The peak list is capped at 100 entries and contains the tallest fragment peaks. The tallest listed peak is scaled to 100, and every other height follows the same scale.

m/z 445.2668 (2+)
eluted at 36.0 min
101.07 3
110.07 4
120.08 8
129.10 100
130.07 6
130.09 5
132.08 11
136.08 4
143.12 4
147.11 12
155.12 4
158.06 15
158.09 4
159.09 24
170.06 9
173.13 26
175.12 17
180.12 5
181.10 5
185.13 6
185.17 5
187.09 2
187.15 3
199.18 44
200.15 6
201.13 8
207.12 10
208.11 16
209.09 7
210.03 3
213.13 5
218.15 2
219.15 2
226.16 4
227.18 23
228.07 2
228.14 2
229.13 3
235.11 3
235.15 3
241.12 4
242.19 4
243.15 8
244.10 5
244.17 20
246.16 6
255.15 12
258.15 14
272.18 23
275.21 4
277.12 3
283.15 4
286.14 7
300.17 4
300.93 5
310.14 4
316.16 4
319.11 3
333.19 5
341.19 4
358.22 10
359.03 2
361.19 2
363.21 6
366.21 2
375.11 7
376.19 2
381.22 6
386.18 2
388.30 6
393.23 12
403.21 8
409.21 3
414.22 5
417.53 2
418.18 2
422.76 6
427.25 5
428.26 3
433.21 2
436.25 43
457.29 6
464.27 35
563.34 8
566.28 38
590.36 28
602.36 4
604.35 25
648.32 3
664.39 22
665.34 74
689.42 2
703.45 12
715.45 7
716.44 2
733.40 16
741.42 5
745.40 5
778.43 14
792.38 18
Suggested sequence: WLSDLKK
Estimated probability: 95%
Mods: none | Chemical formula: C42H68N10O11 | Error: +13.6 ppm | Explained intensity: 22% | Cleavages seen: 5 of 6 | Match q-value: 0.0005
Peak annotations: {"y1-H2O": 129.10, "y1-NH3": 130.09, "y1": 147.11, "imm W": 159.09, "a2": 272.18, "y2": 275.21, "b2": 300.17, "b6-H2O++": 363.21, "y3": 388.30, "y5": 590.36, "y6": 703.45}

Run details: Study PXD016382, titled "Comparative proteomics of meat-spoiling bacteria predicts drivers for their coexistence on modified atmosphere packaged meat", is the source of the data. Recorded for this sample: material: bacterial cells; medium: meat simulation medium; time: exponential growth phase. The digestion used trypsin. MS/MS on Q Exactive HF-X, fragmentation by HCD.